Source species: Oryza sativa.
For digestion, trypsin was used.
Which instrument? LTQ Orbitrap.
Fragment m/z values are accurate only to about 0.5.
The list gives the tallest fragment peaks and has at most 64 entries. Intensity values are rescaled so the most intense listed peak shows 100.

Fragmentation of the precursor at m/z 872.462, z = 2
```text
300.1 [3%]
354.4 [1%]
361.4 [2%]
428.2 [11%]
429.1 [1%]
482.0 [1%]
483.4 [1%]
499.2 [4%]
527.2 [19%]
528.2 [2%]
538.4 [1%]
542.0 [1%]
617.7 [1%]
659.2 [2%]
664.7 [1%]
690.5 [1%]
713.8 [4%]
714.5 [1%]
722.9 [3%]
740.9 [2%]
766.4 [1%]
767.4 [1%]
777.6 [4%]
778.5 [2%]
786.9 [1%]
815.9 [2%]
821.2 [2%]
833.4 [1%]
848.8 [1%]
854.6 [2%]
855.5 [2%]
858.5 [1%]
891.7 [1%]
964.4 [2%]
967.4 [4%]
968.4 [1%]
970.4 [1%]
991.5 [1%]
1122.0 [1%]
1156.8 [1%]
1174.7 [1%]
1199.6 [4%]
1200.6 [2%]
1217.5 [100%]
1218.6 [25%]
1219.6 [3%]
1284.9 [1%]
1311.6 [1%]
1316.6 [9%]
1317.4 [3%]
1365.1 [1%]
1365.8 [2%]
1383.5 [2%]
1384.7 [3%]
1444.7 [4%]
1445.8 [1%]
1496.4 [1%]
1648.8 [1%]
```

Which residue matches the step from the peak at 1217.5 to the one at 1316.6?
Observed 99.1, residue mass 99.1, matched to valine (V).

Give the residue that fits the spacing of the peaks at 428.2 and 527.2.
Here the gap is 99.0, a match for valine (V) with its residue mass of 99.1.

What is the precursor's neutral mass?
1742.909 Da [(m/z − 1.00728) × 2].

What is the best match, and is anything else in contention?
LWQVPETLSDDVLTK
Match probability: 99%

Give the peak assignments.
b_2 300.1
b_3 428.2
b_3 13C 429.1
a_4 499.2
b_4 527.2
b_4 13C 528.2
y_13-H2O++ 713.8
y_13++ 722.9
y_7 777.6
y_7 13C 778.5
b_7 854.6
b_8 967.4
b_8 13C 968.4
y_11-H2O 1199.6
y_11 1217.5
y_11 13C 1218.6
y_12 1316.6
y_12 13C 1317.4
b_12-H2O 1365.8
b_12 1383.5
y_13 1444.7
y_13 13C 1445.8

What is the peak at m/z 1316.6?
Assignment for m/z 1316.6: y_12, i.e. the last 12 residues (VPETLSDDVLTK), charge 1+.

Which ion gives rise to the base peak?
The signal at m/z 1217.5 corresponds to y_11, namely the last 11 residues (PETLSDDVLTK), charge 1+.